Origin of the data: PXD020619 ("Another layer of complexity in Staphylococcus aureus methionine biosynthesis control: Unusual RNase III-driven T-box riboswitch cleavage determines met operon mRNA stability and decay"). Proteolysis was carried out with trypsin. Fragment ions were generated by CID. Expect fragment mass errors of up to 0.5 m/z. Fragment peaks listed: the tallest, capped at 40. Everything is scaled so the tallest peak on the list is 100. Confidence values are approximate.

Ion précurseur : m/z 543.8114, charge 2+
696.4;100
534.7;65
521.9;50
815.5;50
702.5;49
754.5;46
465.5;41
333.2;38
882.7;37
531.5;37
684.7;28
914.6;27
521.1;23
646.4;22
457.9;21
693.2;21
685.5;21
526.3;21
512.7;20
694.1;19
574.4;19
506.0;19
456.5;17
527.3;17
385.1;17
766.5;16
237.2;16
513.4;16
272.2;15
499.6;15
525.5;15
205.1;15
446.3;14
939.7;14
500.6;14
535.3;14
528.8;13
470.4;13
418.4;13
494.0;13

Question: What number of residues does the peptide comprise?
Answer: A total of 10 residues.

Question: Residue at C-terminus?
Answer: Glutamate, symbol E.

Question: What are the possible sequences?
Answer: {"TAVLQQLKGE": 0.99}

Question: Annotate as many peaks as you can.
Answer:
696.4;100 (n/a)
534.7;65 (precursor-H2O²⁺)
521.9;50 (n/a)
815.5;50 (y7)
702.5;49 (y6)
754.5;46 (b7)
465.5;41 (n/a)
333.2;38 (y3)
882.7;37 (b8)
531.5;37 (n/a)
684.7;28 (n/a)
914.6;27 (y8)
521.1;23 (n/a)
646.4;22 (n/a)
457.9;21 (y8²⁺)
693.2;21 (n/a)
685.5;21 (n/a)
526.3;21 (n/a)
512.7;20 (n/a)
694.1;19 (n/a)
574.4;19 (y5)
506.0;19 (n/a)
456.5;17 (n/a)
527.3;17 (n/a)
385.1;17 (n/a)
766.5;16 (n/a)
237.2;16 (n/a)
513.4;16 (n/a)
272.2;15 (b3)
499.6;15 (n/a)
525.5;15 (n/a)
205.1;15 (y2)
446.3;14 (y4)
939.7;14 (b9)
500.6;14 (n/a)
535.3;14 (n/a)
528.8;13 (n/a)
470.4;13 (b9²⁺)
418.4;13 (n/a)
494.0;13 (n/a)

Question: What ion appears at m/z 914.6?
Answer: The ion observed at m/z 914.6 is y8. It represents the last 8 residues (VLQQLKGE), charge 1+.

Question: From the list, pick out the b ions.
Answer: b3, b7, b8 and b9.

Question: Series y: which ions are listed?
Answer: y2, y3, y4, y5, y6, y7 and y8.